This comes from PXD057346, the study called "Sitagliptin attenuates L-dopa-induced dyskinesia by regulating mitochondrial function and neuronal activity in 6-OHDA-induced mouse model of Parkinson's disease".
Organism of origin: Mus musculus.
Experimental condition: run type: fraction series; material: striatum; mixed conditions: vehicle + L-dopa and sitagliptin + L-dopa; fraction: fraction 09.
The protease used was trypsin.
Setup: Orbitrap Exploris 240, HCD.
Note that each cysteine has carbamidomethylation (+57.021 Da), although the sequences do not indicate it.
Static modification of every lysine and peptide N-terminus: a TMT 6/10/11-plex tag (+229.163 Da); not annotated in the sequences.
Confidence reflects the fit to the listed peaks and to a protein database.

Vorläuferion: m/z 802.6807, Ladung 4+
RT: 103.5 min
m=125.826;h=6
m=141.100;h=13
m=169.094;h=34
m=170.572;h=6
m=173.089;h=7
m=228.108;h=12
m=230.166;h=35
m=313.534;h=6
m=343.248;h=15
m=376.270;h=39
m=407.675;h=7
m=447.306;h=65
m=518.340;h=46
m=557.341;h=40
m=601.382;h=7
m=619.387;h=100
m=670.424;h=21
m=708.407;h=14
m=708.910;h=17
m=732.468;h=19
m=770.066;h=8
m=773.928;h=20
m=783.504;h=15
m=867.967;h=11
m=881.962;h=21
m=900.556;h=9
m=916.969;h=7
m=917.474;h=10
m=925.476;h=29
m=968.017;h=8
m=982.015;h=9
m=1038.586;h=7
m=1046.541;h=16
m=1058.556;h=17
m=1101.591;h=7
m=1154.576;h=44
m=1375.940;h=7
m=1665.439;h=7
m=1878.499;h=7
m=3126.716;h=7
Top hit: LVDIICDKMSESLETDPAITAAK (confidence 99%)
Molecular formula: C131[13C]12H242N29[15N]3O45S2; Matched intensity: 86%; Source protein: Ras-related protein Rab-3C (Rab3c, P62823); Residues: 187-209; Organism: Mus musculus
Fragment assignments: 619.387 y4, 447.306 y2, 518.340 y3, 1154.576 b16^2+, 557.341 b3, 376.270 y1, 230.166 cleaved tag, 169.094 internal PA, 925.476 b12^2+, 881.962 b11^2+, 670.424 b4, 773.928 b9^2+, 732.468 y5, 708.910 b8^2+ 13C, 1058.556 b7, 1046.541 b14^2+, 343.248 b1, 783.504 b5, 708.407 b8^2+, 141.100 internal PA-28, 917.474 b12-17^2+ 13C, 900.556 y7, 982.015 b13^2+, 173.089 internal TA, 601.382 y4-18, 916.969 b12-17^2+